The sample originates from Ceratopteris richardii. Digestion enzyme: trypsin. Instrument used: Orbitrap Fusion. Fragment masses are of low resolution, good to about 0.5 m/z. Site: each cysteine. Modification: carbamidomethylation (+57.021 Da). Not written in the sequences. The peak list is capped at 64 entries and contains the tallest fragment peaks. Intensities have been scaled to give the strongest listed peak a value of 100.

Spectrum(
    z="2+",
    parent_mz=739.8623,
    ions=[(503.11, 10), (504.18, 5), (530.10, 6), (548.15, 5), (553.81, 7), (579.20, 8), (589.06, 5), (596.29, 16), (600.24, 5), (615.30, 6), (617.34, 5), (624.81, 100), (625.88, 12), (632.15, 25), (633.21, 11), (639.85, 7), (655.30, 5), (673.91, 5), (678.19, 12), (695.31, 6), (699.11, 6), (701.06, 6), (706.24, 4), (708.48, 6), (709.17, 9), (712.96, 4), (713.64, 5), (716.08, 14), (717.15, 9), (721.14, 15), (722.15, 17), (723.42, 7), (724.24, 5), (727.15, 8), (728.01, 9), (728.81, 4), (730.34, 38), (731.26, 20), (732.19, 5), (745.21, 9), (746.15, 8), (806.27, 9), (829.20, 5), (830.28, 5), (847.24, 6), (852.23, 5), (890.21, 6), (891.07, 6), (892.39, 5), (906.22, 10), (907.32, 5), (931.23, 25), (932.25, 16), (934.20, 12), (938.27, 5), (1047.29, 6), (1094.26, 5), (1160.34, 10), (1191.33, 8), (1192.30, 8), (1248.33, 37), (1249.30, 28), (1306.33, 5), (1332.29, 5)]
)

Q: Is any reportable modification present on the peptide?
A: No, none.

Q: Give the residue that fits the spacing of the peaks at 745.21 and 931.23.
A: Observed 186.02, residue mass 186.08, matched to tryptophan (W).

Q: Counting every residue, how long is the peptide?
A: It has 12 residues.

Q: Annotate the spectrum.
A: 503.11 -> y(4); 632.15 -> y(5); 745.21 -> y(6); 931.23 -> y(7); 596.29 -> y(9)^2; 1248.33 -> y(10); 624.81 -> y(10)^2; 548.15 -> b(5); 847.24 -> b(7); 727.15 -> y(6)-H2O; 530.10 -> b(5)-H2O; 716.08 -> b(6)-H2O; 829.20 -> b(7)-H2O; 1191.33 -> y(9) or a(10); 633.21 -> y(5)+i; 932.25 -> y(7)+i; 1249.30 -> y(10)+i

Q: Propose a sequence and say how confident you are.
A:
* TEGPYWIEENIK (99%)

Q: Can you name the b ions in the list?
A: b5 and b7.

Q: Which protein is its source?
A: Intradiol ring-cleavage dioxygenases domain-containing protein (KP509_17G004600, A0A8T2SSF1), residues 96 to 107.

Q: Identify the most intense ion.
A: The signal at m/z 624.81 is annotated y(10)^2: the last 10 residues (GPYWIEENIK), charge 2+.